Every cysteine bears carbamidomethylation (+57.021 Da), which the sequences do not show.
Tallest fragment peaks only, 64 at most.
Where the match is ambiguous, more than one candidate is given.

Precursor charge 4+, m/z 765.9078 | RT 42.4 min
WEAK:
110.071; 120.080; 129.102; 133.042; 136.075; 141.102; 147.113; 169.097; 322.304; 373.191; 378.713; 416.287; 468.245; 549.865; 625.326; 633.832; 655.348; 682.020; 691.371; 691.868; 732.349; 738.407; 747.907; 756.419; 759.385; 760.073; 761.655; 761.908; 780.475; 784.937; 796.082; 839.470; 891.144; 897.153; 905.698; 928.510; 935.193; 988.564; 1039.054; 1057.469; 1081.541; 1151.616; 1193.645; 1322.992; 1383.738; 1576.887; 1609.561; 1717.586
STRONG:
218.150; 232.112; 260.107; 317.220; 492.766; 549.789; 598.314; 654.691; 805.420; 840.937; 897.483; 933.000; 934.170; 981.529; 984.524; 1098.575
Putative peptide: CVILRNIDNPALADIYTEHAHQVVVAK at M+1
Certainty: 0.90
Alternatives: none in contention
Mods: only the fixed ones; Elemental formula: C135H219N39O40S; Monoisotopic mass: 3058.6022 Da; Explained intensity: 78%; Bond coverage: 17 of 26; Protein match: WD repeat-containing protein 1 (WDR1, O75083); Location: 39-65; Neutral mass: 3059.602 Da (M+1 peak)
Marked peaks:
110.071  imm(H)
129.102  y1-H2O
133.042  a1
136.075  imm(Y)
141.102  int. PA-CO
147.113  y1
169.097  int. PA
218.150  y2
232.112  a2
260.107  b2
317.220  y3
373.191  b3
378.713  b6^2
416.287  y4
468.245  int. PALAD
492.766  b8^2
549.789  b9^2
598.314  b10^2
625.326  b11-NH3^2
633.832  b11^2
654.691  y18^3
691.371  y12^2
691.868  y12^2+i
738.407  b6-H2O
747.907  y13^2
756.419  b6
780.475  y7
805.420  y14^2
840.937  y15^2
897.483  y16^2
933.000  y17^2
934.170  y25^3
981.529  y18^2
984.524  b8
988.564  y9
1081.541  b9-NH3
1098.575  b9

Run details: Source organism: Homo sapiens. Peptides were produced with trypsin as the protease. Precursors were fragmented using HCD.